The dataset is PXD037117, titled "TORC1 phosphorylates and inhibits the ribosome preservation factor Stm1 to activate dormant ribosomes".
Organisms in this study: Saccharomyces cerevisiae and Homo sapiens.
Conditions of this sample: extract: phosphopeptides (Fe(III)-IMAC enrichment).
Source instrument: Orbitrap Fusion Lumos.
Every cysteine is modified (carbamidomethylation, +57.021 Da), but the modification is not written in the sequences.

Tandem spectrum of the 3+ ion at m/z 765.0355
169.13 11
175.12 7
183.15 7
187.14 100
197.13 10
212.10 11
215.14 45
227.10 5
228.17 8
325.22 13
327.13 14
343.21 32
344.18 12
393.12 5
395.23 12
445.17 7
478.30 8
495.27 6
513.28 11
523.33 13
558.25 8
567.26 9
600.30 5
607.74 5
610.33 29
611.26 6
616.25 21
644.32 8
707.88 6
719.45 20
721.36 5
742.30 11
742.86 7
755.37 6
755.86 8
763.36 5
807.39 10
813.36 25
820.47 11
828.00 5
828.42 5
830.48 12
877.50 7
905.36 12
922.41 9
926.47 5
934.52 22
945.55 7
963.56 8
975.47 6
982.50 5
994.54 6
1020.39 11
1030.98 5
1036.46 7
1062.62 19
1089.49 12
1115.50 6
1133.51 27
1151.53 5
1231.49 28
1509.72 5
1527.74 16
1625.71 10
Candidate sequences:
#1 TLEPVKPPTVPNDYMTS[Phospho]PAR | strong
#2 TLEPVKPPTVPNDYMT[Phospho]SPAR | very weak
Same sequence; the site is what is uncertain.
Mods: phosphorylation on S17 | Molecular formula: C98H158N25O34PS | Theoretical neutral mass: 2292.0861 Da | Precursor error: -0.6 ppm | Matched intensity: 69% | Neutral mass: 2292.085 Da | Residues whose order the peaks leave open: T1-L2, P4-K6, P7-T9, P11-N12, T16-S17, P18-A19
Ions assigned, assuming the first: 175.12 y(1); 343.21 y(3); 611.26 y(5); 742.30 y(6); 905.36 y(7); 1020.39 y(8); 1231.49 y(10); 616.25 y(10)^2; 1625.71 y(14); 813.36 y(14)^2; 975.47 y(17)^2; 215.14 b(2); 344.18 b(3); 963.56 b(9); 1062.62 b(10); 513.28 y(5)-H3PO4; 644.32 y(6)-H3PO4; 807.39 y(7)-H3PO4; 922.41 y(8)-H3PO4; 1036.46 y(9)-H3PO4; 1133.51 y(10)-H3PO4; 567.26 y(10)-H3PO4^2; 607.74 y(10)-NH3^2; 1527.74 y(14)-H3PO4; 828.42 y(15)-H3PO4^2; 926.47 y(17)-H3PO4^2; 1030.98 y(18)-H2O^2; 197.13 b(2)-H2O; 945.55 b(9)-H2O; 187.14 a(2); 212.10 PN internal; 227.10 EP internal; 228.17 VK internal; 325.22 PVK internal; 327.13 PND internal; 395.23 PPTV internal